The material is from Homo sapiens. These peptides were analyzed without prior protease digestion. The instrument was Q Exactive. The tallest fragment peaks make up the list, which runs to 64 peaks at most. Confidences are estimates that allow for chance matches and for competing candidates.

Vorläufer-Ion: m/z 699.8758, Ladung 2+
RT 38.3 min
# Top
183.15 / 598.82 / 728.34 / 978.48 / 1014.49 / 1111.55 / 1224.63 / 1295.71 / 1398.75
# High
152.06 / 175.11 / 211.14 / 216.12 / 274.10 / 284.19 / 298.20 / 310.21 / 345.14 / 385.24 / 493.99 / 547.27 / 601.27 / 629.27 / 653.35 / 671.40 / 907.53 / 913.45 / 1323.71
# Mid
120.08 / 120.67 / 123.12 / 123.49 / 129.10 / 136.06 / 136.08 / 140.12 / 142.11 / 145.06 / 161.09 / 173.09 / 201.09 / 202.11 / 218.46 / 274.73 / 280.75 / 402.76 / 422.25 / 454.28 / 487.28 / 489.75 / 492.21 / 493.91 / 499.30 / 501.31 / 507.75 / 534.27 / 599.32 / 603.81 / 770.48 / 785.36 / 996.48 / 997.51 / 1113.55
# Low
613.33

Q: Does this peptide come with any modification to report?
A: The answer is no.

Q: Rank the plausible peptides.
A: SGEAFHVGKTPIVG
Match confidence: confident

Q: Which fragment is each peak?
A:
- b_12, 1224.63
- b_7, 728.34
- a_13, 1295.71
- b_11, 1111.55
- b_10, 1014.49
- internal-PI-CO, 183.15
- internal-PI, 211.14
- y_4, 385.24
- b_6, 629.27
- b_9, 913.45
- b_13, 1323.71
- y_9, 907.53
- b_3, 274.10
- y_7, 671.40
- b_4, 345.14
- a_6, 601.27
- b_13-H2O 2+, 653.35
- y_2, 175.11
- b_11-H2O 2+, 547.27
- internal-PIV, 310.21
- b_10 2+, 507.75
- y_9 2+, 454.28
- b_12-H2O 2+, 603.81
- y_8, 770.48
- b_10-H2O, 996.48
- b_2, 145.06
- b_5, 492.21
- b_8, 785.36
- internal-HVGK, 422.25
- imm F, 120.08
- internal-EA-CO, 173.09
- internal-EA, 201.09